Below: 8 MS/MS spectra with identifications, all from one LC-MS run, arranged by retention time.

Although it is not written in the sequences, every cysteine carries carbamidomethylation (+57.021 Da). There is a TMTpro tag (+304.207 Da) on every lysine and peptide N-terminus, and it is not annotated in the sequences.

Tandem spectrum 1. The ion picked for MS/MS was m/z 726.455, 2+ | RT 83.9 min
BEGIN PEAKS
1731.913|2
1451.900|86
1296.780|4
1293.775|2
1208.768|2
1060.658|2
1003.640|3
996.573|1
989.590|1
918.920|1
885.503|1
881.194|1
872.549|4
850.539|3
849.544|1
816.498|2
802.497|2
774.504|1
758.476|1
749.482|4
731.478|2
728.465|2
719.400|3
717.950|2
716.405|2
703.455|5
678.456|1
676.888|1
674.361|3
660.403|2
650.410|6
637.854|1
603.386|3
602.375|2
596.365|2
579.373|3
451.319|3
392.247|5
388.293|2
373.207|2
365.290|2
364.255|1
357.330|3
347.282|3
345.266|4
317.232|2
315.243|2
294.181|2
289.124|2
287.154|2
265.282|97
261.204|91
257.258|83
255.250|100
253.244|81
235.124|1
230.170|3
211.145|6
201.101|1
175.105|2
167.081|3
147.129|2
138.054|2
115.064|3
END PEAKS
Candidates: {"SPLTVAQK": "probable"}
Fragment annotation:
451.319,y_1
579.373,y_2
650.410,y_3
749.482,y_4
850.539,y_5
1060.658,y_7
392.247,b_1
602.375,b_3
802.497,b_5
364.255,a_1
774.504,a_5
717.950,precursor-NH3 2+
1451.900,precursor

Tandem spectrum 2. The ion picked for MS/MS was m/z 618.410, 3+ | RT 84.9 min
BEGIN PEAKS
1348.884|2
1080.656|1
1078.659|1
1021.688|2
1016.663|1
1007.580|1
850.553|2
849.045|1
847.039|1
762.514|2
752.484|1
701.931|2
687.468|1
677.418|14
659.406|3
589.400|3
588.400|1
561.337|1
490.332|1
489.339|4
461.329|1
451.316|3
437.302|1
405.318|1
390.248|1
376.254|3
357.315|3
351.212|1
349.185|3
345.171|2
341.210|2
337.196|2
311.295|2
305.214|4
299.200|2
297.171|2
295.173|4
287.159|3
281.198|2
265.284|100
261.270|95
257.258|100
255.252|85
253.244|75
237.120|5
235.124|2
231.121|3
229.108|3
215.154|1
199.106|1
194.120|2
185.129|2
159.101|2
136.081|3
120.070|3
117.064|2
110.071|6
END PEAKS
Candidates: {"AIVVGKPEK": "probable"}
Fragment annotation:
451.316,y_1
677.418,y_3
376.254,b_1
489.339,b_2
588.400,b_3
687.468,b_4
659.406,y_3-H2O
305.214,tag ion

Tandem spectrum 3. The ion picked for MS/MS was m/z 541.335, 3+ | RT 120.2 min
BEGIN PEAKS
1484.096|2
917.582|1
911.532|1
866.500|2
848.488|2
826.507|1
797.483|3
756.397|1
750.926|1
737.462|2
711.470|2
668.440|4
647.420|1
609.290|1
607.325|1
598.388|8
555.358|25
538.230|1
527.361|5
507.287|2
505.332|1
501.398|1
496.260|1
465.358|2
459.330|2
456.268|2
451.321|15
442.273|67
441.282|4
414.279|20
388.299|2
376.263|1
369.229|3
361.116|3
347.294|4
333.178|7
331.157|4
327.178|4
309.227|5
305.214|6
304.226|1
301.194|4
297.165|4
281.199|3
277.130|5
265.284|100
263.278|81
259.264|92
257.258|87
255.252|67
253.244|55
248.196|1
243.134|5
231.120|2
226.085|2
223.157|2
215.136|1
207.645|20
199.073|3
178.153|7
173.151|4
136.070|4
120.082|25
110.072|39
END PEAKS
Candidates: {"HLLENLFK": "confident"}
Fragment annotation:
451.321,y_1
598.388,y_2
711.470,y_3
442.273,b_1
555.358,b_2
668.440,b_3
797.483,b_4
911.532,b_5
456.268,b_5 2+
414.279,a_1
527.361,a_2
110.072,Imm-H
120.082,Imm-F
305.214,tag ion

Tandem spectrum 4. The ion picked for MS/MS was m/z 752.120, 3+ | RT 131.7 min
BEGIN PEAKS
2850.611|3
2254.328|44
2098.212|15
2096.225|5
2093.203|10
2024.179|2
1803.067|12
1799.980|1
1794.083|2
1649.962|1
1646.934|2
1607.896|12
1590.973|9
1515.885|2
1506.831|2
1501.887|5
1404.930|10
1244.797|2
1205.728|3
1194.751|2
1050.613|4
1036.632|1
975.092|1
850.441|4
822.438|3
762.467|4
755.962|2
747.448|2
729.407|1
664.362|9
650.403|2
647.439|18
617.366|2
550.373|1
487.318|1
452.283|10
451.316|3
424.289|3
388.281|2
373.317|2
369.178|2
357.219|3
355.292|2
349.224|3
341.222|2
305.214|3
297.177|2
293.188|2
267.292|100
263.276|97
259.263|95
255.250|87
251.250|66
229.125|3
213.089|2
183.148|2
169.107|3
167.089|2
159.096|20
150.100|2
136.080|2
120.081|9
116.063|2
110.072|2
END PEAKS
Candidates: {"FPDWPIKDPVK": "probable"}
Fragment annotation:
451.316,y_1
647.439,y_3
762.467,y_4
1590.973,y_8
1803.067,y_10
452.283,b_1
664.362,b_3
850.441,b_4
1607.896,b_8
424.289,a_1
2254.328,precursor
120.081,Imm-F
305.214,tag ion

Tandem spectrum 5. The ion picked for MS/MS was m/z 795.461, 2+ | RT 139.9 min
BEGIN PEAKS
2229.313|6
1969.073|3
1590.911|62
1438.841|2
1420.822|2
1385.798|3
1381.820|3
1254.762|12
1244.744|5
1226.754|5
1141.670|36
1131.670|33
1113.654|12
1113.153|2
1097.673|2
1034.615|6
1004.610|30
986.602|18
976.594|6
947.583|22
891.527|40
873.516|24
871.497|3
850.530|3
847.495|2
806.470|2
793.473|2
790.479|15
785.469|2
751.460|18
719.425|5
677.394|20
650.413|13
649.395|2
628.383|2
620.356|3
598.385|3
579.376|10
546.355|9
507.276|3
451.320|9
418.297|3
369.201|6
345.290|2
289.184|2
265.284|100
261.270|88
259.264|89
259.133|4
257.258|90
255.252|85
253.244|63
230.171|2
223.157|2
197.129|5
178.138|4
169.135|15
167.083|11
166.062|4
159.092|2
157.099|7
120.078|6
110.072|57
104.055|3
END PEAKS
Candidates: {"SDLVSWFK": "probable"}
Fragment annotation:
451.320,y_1
598.385,y_2
871.497,y_4
507.276,b_2
620.356,b_3
719.425,b_4
120.078,Imm-F
159.092,Imm-W

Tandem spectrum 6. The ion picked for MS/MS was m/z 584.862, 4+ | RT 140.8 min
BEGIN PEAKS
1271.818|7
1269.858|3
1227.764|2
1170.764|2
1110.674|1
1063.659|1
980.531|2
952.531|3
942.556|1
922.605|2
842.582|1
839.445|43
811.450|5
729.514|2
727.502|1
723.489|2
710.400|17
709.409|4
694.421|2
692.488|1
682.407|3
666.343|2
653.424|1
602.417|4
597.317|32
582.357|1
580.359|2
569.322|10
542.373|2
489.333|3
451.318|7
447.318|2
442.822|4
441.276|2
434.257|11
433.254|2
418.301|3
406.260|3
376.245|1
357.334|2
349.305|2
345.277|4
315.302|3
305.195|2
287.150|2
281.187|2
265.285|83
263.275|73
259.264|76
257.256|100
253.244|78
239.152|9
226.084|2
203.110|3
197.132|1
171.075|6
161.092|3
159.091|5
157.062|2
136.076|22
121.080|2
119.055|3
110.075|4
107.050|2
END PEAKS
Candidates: {"EYIEIITSSIKK": "confident"}
Fragment annotation:
451.318,y_1
542.373,y_4 2+
1170.764,y_5
1271.818,y_6
434.257,b_1
597.317,b_2
710.400,b_3
839.445,b_4
952.531,b_5
406.260,a_1
569.322,a_2
682.407,a_3
811.450,a_4
580.359,precursor-H2O 4+
136.076,Imm-Y

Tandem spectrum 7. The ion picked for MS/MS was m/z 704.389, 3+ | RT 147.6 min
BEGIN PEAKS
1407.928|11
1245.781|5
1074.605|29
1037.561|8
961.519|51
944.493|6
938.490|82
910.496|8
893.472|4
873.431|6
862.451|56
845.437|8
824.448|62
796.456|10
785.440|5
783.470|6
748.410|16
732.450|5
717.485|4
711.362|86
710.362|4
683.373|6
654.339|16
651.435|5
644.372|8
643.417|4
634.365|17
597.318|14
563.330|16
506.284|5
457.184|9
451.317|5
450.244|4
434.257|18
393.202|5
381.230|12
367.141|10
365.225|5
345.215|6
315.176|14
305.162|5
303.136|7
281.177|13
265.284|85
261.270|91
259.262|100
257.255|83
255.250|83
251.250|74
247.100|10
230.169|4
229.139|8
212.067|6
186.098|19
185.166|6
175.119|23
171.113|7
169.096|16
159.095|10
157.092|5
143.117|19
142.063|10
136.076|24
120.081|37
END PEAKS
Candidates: {"EYGGLNVLVNNAGIAFR": "confident"}
Fragment annotation:
175.119,y_1
563.330,y_5
634.365,y_6
748.410,y_7
862.451,y_8
961.519,y_9
1074.605,y_10
434.257,b_1
597.318,b_2
654.339,b_3
711.362,b_4
824.448,b_5
938.490,b_6
1037.561,b_7
305.162,y_2-NH3
944.493,y_9-NH3
683.373,a_4
796.456,a_5
910.496,a_6
143.117,internal GL-CO
171.113,internal GL
120.081,Imm-F
136.076,Imm-Y

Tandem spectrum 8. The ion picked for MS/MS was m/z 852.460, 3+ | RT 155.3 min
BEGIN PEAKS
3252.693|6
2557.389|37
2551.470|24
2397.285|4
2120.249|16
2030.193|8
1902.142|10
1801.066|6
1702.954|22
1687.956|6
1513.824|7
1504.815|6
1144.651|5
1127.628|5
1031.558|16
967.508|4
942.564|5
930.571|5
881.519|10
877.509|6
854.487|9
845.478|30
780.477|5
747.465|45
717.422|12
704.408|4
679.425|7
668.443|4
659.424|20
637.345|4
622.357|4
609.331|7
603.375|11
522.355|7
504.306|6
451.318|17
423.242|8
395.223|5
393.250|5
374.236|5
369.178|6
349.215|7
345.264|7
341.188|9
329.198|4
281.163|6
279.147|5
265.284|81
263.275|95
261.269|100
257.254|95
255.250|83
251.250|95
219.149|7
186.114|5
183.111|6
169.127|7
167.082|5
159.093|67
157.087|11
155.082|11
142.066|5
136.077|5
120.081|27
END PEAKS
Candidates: {"AAGVNQWLEVFCEPQAK": "confident"}
Fragment annotation:
451.318,y_1
522.355,y_2
747.465,y_4
374.236,y_4 2+
504.306,b_3
603.375,b_4
717.422,b_5
845.478,b_6
1031.558,b_7
1144.651,b_8
120.081,Imm-F
159.093,Imm-W

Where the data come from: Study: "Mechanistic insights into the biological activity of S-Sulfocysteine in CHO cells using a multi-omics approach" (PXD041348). Organism(s): Cricetulus griseus. Protein cleavage by trypsin. Acquisition was done on timsTOF Pro.